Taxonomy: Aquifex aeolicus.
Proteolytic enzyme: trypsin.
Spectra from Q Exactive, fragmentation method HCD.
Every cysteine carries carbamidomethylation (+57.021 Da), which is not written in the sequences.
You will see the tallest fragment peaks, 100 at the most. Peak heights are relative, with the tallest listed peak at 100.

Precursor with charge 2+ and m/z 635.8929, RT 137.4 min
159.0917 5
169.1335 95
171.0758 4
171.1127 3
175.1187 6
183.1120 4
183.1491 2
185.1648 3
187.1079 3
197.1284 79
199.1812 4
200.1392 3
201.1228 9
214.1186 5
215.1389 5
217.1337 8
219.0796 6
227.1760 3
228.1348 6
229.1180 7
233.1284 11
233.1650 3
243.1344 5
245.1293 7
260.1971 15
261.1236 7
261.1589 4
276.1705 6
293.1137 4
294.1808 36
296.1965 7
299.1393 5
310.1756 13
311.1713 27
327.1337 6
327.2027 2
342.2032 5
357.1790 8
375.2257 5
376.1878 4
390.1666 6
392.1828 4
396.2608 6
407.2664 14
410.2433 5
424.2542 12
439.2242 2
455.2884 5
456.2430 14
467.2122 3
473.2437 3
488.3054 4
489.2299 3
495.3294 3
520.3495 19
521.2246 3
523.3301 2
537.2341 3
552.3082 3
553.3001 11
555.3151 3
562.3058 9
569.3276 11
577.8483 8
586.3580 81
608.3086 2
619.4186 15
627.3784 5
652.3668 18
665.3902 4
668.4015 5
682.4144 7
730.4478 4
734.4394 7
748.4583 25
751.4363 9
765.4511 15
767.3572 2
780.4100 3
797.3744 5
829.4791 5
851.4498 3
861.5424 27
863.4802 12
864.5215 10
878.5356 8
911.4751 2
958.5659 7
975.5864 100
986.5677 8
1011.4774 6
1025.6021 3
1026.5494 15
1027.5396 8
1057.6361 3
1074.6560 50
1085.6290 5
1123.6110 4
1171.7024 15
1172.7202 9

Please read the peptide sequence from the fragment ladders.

Precursor record: m/z 635.8929 | charge 2+ | neutral mass 1269.771 Da.

The y-ion series, read from the C-terminus, with a start of 19.018 (water plus a proton):
y2 294.1808: +275.1630 = a gap, perhaps F + K
y3 407.2664: +113.0856 = L/I
y4 520.3495: +113.0831 = L/I
y5 619.4186: +99.0691 = V
y6 748.4583: +129.0397 = E
y7 861.5424: +113.0841 = L/I
y8 975.5864: +114.0440 = N
y9 1074.6560: +99.0696 = V
y10 1171.7024: +97.0464 = P
Going from the last y ion to the whole peptide (MH+): 99.08 = V

b ladder from the N-terminus, baseline proton = 1.007:
b2 197.1284: +196.1211 = a gap, perhaps P + V
b3 296.1965: +99.0681 = V
b4 410.2433: +114.0468 = N
b5 523.3301: +113.0868 = L/I
b6 652.3668: +129.0367 = E
b7 751.4363: +99.0695 = V
b8 864.5215: +113.0852 = L/I
End of the b ladder to MH+ - H2O: 388.25 = a gap of unknown composition

These singly charged ions give only part of the sequence: VPVNLEVLL[gap 275.1630]. I and L are not distinguished.

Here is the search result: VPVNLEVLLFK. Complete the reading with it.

- FK: calculated 275.163, observed 275.1630
Peptide mass: 1269.770 Da (calculated).

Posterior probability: 99%
Peak assignments:
  294.1808 y2
  407.2664 y3
  520.3495 y4
  619.4186 y5
  748.4583 y6
  861.5424 y7
  975.5864 y8
  1074.6560 y9
  1171.7024 y10
  586.3580 y10^2+
  197.1284 b2
  296.1965 b3
  410.2433 b4
  523.3301 b5
  652.3668 b6
  751.4363 b7
  864.5215 b8
  276.1705 y2-H2O
  730.4478 y6-H2O
  958.5659 y8-NH3
  1057.6361 y9-NH3
  577.8483 y10-NH3^2+
  169.1335 a2
  495.3294 a5
  627.3784 precursor-NH3^2+
  199.1812 LL-CO internal
  200.1392 NL-CO internal
  201.1228 EV-CO internal
  214.1186 VN internal
  215.1389 LE-CO internal
  227.1760 LL internal
  228.1348 NL internal
  229.1180 EV internal
  233.1650 LF-CO internal
  243.1344 LE internal
  261.1589 LF internal
  311.1713 PVN internal
  327.2027 VNL internal
  342.2032 LEV internal
  357.1790 NLE internal
  424.2542 PVNL internal
  455.2884 LEVL internal
  456.2430 VNLE internal
  553.3001 PVNLE internal